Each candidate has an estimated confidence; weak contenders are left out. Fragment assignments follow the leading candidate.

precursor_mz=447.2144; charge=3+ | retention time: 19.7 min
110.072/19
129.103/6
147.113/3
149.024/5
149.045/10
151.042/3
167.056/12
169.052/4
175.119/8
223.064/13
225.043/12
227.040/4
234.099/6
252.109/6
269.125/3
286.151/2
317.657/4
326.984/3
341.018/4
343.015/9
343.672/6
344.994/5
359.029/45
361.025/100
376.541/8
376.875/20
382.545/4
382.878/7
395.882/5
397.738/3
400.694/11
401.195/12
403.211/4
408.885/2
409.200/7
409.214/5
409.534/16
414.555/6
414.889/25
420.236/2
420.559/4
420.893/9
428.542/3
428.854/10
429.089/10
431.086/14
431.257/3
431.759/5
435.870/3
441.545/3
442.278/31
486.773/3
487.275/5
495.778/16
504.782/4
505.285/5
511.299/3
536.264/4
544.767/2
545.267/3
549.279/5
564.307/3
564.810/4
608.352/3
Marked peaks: y(1) = 175.119, y(4) = 442.278, y(9)++ = 544.767, y(10)+++ = 409.200, b(3) = 252.109, b(6)++ = 317.657, y(5)-H3PO4 = 511.299, y(6)-H3PO4 = 608.352, y(8)-H3PO4++ = 431.257, y(9)-H3PO4++ = 495.778, y(10)-H3PO4++ = 564.307, b(3)-H2O = 234.099, b(8)-H3PO4++ = 400.694, precursor-H3PO4+++ = 414.555, imm. H = 110.072, y(9)++ isotope = 545.267
Match: GGHERPPS(ph)PGLR
How sure: confident, 99%
Other possibilities: none close
PTMs: phosphorylation on S8; Formula: C53H87N20O19P; Monoisotopic mass: 1338.6194 Da; Matched intensity: 23%; Backbone bonds with an ion: 5 of 11; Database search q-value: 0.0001; Source protein: Pleckstrin homology-like domain family B member 1 (Phldb1, Q6PDH0); Species: Mus musculus; Precursor neutral mass: 1338.621 Da; Order not shown by the fragments: E4-P6, P7-S8, P9-L11

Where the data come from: The sample is from Mus musculus. The study asks how loss of the nuclear-envelope phosphatase CTDNEP1 drives MYC-amplified medulloblastoma. Label-free phosphoproteomics compared primary cerebellar neural progenitor cells from Ctdnep1 conditional knockout mice with control mice to find candidate CTDNEP1 substrates. The peptides result from digestion with trypsin. MS used: LTQ Orbitrap Elite.